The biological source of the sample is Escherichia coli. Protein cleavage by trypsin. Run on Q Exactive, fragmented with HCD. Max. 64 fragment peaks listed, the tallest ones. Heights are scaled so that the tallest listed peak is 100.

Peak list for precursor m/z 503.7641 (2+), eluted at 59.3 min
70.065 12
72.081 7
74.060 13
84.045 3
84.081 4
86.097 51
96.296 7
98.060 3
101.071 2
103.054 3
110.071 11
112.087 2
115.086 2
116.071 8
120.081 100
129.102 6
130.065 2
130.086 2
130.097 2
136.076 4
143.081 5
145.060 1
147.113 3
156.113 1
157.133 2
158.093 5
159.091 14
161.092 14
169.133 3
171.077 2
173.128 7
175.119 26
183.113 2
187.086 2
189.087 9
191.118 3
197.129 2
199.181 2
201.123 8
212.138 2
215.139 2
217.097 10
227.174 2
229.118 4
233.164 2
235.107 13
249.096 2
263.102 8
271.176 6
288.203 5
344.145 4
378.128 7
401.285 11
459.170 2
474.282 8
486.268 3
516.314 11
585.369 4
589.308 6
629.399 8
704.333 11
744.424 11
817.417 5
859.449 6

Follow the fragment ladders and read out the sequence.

The 2+ precursor ion, m/z 503.7641, has neutral mass 1005.514 Da.

Reading from the C-terminal end, the y series starts at water plus a proton (19.018):
y1 175.119: +156.101 = R
y2 288.203: +113.084 = L/I
y3 401.285: +113.082 = L/I
y4 516.314: +115.029 = D
y5 629.399: +113.085 = L/I
y6 744.424: +115.025 = D
y7 859.449: +115.025 = D
Delta mass, final y ion to intact peptide (MH+): 147.07 = F

b ladder (N-terminus first), start = proton (1.007):
b2 263.102: +262.095 = possibly D + F, or M + M (order not shown)
b3 378.128: +115.026 = D

Match: FDDIDLLR, calculated mass 1005.513 Da. Telling L from I takes more than these masses.

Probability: 99%
Peak labels:
  120.081 immonium F
  86.097 immonium L/I
  175.119 y1
  235.107 a2
  401.285 y3
  516.314 y4
  744.424 y6
  201.123 internal DI-CO
  629.399 y5
  263.102 b2
  378.128 b3
  859.449 y7
  271.176 y2-NH3
  288.203 y2
  158.093 y1-NH3
  344.145 internal DDI
  229.118 internal DI
  459.170 internal DDID
  112.087 immonium R-NH3
  227.174 internal LL
  199.181 internal LL-CO